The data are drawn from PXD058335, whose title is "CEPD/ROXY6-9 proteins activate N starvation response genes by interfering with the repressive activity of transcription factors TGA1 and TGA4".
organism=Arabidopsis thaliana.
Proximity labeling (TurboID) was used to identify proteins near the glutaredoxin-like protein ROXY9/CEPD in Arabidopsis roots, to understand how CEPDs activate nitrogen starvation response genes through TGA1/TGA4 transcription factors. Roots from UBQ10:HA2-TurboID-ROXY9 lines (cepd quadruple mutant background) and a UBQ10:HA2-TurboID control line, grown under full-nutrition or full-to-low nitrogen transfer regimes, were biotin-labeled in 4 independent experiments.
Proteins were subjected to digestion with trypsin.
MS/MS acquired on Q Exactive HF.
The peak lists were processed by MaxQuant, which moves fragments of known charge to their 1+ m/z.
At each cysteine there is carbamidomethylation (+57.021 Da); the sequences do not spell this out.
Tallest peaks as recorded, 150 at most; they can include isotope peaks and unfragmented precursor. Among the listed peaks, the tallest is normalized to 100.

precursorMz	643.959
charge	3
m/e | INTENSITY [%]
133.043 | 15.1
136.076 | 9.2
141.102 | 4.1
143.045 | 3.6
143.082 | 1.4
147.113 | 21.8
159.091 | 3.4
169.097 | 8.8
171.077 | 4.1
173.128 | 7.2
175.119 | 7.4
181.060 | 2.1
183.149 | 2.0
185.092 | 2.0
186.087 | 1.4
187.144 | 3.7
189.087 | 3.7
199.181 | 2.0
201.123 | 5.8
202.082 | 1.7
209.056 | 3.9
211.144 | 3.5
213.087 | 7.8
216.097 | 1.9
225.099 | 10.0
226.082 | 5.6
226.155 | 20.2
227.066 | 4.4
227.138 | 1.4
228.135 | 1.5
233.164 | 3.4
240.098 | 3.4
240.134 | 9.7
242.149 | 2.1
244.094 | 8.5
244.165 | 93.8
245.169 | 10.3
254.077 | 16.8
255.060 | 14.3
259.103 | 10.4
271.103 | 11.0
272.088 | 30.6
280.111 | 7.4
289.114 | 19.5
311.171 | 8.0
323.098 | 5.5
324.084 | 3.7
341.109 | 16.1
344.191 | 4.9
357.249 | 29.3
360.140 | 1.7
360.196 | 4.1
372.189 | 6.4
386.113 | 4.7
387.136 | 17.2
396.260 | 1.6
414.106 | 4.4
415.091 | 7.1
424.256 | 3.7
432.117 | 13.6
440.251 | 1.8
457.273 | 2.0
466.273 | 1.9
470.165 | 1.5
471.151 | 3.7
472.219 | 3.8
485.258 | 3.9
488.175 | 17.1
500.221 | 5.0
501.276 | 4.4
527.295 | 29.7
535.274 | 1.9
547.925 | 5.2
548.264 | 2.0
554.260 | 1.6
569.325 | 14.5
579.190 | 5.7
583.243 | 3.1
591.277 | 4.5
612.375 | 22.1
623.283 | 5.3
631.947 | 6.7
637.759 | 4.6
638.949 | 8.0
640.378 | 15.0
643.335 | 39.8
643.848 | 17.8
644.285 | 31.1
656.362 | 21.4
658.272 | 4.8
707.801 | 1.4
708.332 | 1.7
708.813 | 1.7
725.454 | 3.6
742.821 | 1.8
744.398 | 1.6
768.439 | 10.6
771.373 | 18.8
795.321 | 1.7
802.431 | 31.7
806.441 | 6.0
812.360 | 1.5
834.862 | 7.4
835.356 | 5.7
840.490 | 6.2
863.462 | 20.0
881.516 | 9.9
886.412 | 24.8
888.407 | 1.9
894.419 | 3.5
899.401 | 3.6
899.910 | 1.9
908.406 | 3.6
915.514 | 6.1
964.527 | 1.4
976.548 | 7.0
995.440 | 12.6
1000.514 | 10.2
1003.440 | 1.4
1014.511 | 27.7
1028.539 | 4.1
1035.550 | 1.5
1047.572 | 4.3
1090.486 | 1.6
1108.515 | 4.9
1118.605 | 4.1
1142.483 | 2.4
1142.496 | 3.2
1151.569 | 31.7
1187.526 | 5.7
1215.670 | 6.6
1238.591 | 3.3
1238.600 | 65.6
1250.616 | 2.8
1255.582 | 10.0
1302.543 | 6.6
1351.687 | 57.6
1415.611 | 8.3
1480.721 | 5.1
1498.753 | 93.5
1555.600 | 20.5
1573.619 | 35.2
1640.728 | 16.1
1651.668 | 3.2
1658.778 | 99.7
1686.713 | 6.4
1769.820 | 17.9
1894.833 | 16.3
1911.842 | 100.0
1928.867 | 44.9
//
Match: [Formyl]-NECFLSHKDDSPDLPK
ID confidence: moderate
Runners-up: n/a
Marked peaks: {"147.113": "y1 +K", "244.165": "y2 +P", "357.249": "y3 +L", "569.325": "y5 +PD", "656.362": "y6 +S", "886.412": "y8 +DD", "1014.511": "y9 +K", "1151.569": "y10 +H", "1238.600": "y11 +S", "1351.687": "y12 +L", "1498.753": "y13 +F", "1658.778": "y14 +C", "894.419": "y15++ +E", "143.045": "b1 +[Formyl]-N", "272.088": "b2 +E", "432.117": "b3 +C", "579.190": "b4 +F", "637.759": "b10++", "1573.619": "b13 +SPD", "1686.713": "b14 +L", "226.155": "y2-H2O", "227.138": "y2-NH3", "1769.820": "y15-H2O", "254.077": "b2-H2O", "255.060": "b2-NH3", "414.106": "b3-H2O", "415.091": "b3-NH3", "1555.600": "b13-H2O", "244.094": "a2", "173.128": "int LS-CO", "183.149": "int LP-CO", "185.092": "int SP", "201.123": "int LS", "211.144": "int LP", "213.087": "int PD", "225.099": "int SH", "133.043": "immonium C(cam)", "245.169": "y2 iso1"}